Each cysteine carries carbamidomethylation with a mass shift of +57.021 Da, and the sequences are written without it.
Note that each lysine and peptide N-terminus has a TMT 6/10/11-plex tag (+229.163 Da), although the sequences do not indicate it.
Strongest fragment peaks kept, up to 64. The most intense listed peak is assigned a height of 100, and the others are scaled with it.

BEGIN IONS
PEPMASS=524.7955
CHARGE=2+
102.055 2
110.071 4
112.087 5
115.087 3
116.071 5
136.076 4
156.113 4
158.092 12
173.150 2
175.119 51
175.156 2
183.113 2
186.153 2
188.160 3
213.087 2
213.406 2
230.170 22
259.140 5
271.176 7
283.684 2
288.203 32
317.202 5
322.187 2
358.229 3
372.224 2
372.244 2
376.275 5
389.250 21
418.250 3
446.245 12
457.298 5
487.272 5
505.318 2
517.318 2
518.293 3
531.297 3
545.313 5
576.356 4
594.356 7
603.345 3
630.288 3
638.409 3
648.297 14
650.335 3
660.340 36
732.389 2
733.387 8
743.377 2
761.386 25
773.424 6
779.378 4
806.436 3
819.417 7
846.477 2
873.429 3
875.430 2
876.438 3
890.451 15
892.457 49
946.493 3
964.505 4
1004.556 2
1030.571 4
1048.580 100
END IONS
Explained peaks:
ion	m/z
y_1+	175.119
y_2+	288.203
y_3+	389.250
y_4+	518.293
y_6+	732.389
b_1+	317.202
b_3+	531.297
b_4+	660.340
b_5+	761.386
y_1-NH3+	158.092
y_2-NH3+	271.176
y_3-NH3+	372.224
b_5-H2O+	743.377
precursor+	1048.580
imm E	102.055
imm R-NH3	112.087
whole tag	230.170
Suggested sequence: SVDETLR [uncertain, 40%] or SEVDLTR [outside chance, 15%]
Observed mass: 1047.576 Da

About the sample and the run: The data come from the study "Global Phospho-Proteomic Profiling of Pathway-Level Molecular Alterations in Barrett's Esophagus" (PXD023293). Sample from Homo sapiens. Recorded for this sample: material: esophageal biopsy; multiplexed: Barrett's esophagus, paired adjacent normal and non-Barrett's control biopsies. The protease used was trypsin. Spectrometer: Q Exactive HF-X. Fragments with a clear isotope pattern were recalculated as singly charged ions.